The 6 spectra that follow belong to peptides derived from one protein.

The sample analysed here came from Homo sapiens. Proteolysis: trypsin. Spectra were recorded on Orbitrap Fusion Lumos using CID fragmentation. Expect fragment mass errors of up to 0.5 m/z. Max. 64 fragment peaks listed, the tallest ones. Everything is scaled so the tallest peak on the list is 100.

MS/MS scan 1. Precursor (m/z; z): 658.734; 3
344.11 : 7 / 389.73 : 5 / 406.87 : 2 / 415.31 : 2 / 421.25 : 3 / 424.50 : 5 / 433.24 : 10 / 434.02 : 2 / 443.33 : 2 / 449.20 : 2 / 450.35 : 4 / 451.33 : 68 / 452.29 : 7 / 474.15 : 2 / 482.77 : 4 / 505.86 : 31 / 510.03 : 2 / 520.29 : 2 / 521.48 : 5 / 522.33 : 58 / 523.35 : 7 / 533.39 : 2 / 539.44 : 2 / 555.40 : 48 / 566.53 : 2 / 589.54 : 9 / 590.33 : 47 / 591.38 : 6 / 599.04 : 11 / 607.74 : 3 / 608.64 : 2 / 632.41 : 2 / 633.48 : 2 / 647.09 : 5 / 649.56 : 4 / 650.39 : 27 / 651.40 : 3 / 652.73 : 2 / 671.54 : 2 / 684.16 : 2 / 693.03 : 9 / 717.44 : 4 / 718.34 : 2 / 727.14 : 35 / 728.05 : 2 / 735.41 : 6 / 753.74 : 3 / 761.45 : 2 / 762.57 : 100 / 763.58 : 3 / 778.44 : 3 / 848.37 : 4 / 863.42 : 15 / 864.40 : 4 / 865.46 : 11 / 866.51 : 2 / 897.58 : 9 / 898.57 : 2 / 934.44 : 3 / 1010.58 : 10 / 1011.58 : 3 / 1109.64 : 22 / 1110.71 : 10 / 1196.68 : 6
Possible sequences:
1. (tmtpro)-EGVPPLLVSQQAK(tmtpro): high, 99%
Labelled peaks:
y4++	389.73
y1-H2O or y5++	433.24
y1	451.33
y1 13C	452.29
y6++	482.77
b7++	505.86
y2	522.33
y2 13C	523.35
b8++	555.40
b3	590.33
b3 13C	591.38
b9++	599.04
y3-H2O	632.41
y3	650.39
y3 13C	651.40
y10++	693.03
b11++	727.14
b12++	762.57
y4	778.44
y5	865.46
y5 13C	866.51
b6	897.58
b6 13C	898.57
b7	1010.58
b7 13C	1011.58
b8	1109.64
b8 13C	1110.71
b9	1196.68

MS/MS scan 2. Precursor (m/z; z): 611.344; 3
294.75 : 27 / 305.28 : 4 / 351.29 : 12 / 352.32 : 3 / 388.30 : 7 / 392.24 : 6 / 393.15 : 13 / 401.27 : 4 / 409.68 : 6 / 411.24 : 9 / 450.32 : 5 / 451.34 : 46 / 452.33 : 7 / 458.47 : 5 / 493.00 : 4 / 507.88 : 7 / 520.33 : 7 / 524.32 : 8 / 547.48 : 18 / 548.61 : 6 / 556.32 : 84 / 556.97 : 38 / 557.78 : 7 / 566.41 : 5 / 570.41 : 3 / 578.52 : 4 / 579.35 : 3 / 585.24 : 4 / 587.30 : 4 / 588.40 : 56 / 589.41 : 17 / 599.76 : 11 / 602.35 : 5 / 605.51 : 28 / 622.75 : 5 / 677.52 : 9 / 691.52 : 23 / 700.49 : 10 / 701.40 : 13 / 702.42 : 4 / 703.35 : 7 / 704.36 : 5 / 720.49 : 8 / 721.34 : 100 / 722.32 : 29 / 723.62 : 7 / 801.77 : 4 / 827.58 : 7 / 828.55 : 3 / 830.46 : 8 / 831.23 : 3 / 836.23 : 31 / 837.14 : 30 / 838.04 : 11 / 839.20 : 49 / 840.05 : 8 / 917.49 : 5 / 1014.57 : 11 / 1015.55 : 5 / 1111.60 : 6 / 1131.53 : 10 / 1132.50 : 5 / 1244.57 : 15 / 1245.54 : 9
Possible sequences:
1. (tmtpro)-SQSNPPSELHK(tmtpro): high, 99%
Labelled peaks:
y2++	294.75
y3++	351.29
b1	392.24
b5++	409.68
y1	451.34
y1 13C	452.33
y6++	507.88
b2	520.33
y7-H2O++	547.48
y7++	556.32
b8++	566.41
y2-H2O	570.41
y2	588.40
y2 13C	589.41
p-H2O+++	605.51
b9++	622.75
b10++	691.52
y3	701.40
y3 13C	702.42
b4-H2O	703.35
b4	721.34
b4 13C	722.32
y4	830.46
y5	917.49
y6	1014.57
y6 13C	1015.55
y7	1111.60
b8	1131.53
b8 13C	1132.50
b9	1244.57
b9 13C	1245.54

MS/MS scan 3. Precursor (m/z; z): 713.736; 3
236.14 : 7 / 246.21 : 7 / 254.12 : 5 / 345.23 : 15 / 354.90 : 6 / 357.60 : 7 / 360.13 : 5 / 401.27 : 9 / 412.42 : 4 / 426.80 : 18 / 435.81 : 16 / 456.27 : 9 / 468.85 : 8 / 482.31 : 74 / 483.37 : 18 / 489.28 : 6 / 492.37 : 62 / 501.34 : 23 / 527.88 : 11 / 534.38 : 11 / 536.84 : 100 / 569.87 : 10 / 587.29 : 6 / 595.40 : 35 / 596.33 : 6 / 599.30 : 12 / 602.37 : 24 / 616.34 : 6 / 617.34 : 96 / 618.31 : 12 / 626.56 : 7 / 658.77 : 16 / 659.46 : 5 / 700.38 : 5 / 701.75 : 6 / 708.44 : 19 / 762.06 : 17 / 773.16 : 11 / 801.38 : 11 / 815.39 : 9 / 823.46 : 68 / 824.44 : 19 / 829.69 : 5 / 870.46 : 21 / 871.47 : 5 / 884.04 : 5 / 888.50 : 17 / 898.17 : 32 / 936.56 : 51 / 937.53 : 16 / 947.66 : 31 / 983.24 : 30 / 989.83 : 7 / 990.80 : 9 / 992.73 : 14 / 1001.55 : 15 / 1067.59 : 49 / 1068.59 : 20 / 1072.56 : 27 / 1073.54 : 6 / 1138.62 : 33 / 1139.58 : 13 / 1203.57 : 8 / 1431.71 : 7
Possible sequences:
1. (tmtpro)-PSQPSSLAMLDLLHVAR: high, 99%
Labelled peaks:
y2	246.21
y3	345.23
y6++	354.90
b5++	401.27
y8++	468.85
y4	482.31
y4 13C	483.37
b2	489.28
b7++	501.34
b8-H2O++	527.88
y9++	534.38
b8++	536.84
y10++	569.87
y5	595.40
y5 13C	596.33
b3-H2O	599.30
b9++	602.37
b3	617.34
b3 13C	618.31
y11++	626.56
b10++	658.77
y6	708.44
y14++	762.06
b12++	773.16
b5	801.38
y7	823.46
y7 13C	824.44
b13++	829.69
b6-H2O	870.46
b6	888.50
b14++	898.17
y8	936.56
y8 13C	937.53
b15++	947.66
b16++	983.24
b7	1001.55
y9	1067.59
y9 13C	1068.59
b8	1072.56
b8 13C	1073.54
y10	1138.62
y10 13C	1139.58
b9	1203.57
b11	1431.71

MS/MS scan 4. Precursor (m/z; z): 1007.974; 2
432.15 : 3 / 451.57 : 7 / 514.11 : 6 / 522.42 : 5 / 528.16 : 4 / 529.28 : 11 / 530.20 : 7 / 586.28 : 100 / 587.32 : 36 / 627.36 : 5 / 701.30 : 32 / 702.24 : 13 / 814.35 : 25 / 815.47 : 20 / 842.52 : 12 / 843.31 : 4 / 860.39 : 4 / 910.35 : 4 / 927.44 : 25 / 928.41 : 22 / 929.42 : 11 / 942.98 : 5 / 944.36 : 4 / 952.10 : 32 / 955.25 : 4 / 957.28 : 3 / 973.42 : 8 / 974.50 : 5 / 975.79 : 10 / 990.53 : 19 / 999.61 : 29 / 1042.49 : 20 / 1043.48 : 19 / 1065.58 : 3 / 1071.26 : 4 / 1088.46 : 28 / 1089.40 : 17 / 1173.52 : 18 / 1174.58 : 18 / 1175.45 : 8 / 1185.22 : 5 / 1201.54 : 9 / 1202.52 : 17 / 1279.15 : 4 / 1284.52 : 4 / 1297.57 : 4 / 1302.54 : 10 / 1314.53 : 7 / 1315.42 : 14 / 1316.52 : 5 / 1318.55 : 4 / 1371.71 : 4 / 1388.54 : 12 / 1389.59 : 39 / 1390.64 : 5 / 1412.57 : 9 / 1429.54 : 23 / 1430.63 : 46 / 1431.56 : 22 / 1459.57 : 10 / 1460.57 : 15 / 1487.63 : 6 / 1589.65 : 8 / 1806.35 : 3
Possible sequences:
1. IPSEEASQMDLLDGPGAER: high, 99%
Labelled peaks:
y4	432.15
a5	528.16
y5	529.28
y6	586.28
y6 13C	587.32
b6	627.36
y7	701.30
y7 13C	702.24
y8	814.35
b8	842.52
y9-NH3	910.35
y9	927.44
b9-H2O	955.25
b9	973.42
b9 13C	974.50
y10	1042.49
b10-NH3	1071.26
b10	1088.46
b10 13C	1089.40
y11	1173.52
b11	1201.54
y12-NH3	1284.52
b12-NH3	1297.57
b12	1314.53
y13-NH3	1371.71
y13	1388.54
b13-NH3	1412.57
b13	1429.54
y14	1459.57

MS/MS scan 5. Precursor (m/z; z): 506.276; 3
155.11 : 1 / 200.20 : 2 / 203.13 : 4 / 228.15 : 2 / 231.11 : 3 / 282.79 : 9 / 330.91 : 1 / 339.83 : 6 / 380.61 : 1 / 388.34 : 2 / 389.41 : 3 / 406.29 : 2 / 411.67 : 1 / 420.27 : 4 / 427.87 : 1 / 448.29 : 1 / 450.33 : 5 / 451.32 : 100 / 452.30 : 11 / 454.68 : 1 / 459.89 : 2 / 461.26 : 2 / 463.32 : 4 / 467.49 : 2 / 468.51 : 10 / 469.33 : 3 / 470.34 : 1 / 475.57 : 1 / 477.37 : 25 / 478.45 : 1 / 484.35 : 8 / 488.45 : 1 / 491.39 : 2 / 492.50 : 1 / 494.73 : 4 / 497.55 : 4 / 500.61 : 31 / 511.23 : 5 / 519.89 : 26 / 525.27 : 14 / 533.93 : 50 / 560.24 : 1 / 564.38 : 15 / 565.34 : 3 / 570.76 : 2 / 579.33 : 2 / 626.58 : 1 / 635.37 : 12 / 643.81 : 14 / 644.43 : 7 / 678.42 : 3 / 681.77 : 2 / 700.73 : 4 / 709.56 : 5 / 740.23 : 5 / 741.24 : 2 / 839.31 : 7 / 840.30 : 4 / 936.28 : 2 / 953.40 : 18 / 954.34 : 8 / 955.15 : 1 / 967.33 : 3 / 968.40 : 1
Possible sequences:
1. VMEGHGEVNIK(tmtpro): high, 99%
Labelled peaks:
a2	203.13
b2	231.11
y2++	282.79
y3++	339.83
y4++	389.41
b8++	420.27
y1	451.32
y1 13C	452.30
b9-H2O++ or b9-NH3++	468.51
b9++	477.37
p-H2O+++	500.61
b10++	533.93
y2	564.38
y2 13C	565.34
y9++	643.81
y3	678.42
y10++	709.56
b7	740.23
b7 13C	741.24
b8	839.31
b8 13C	840.30
b9	953.40
b9 13C	954.34

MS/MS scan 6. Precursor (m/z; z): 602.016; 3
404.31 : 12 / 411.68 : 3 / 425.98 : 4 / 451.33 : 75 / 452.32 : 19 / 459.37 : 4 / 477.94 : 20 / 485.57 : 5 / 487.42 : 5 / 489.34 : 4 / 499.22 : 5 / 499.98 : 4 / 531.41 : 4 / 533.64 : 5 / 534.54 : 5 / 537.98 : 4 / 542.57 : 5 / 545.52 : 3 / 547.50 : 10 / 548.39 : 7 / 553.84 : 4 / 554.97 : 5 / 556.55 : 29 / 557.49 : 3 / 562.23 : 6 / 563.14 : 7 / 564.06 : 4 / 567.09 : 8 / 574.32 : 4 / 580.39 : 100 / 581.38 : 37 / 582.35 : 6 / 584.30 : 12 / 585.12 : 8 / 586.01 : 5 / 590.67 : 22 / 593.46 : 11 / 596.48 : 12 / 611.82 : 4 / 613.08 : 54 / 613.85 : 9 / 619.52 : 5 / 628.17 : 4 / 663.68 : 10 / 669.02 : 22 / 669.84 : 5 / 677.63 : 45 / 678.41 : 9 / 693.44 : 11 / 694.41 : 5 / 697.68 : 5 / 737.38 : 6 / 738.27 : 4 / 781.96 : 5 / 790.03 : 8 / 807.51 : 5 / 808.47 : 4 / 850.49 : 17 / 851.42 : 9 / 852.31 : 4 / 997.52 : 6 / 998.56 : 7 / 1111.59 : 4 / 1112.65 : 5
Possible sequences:
1. SHGVSVLGIFNLEK(tmtpro): high, 99%
Labelled peaks:
y4++	404.31
y1	451.33
y1 13C	452.32
y5++	477.94
b11-H2O++	547.50
b11++	556.55
y2	580.39
y2 13C	581.38
b12++	613.08
y8++	619.52
y9++	669.02
b13++	677.63
y3	693.44
y3 13C	694.41
b8	737.38
b8 13C	738.27
y4	807.51
b9	850.49
b9 13C	851.42
b10	997.52
b11	1111.59

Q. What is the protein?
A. ALK tyrosine kinase receptor (ALK, Q9UM73).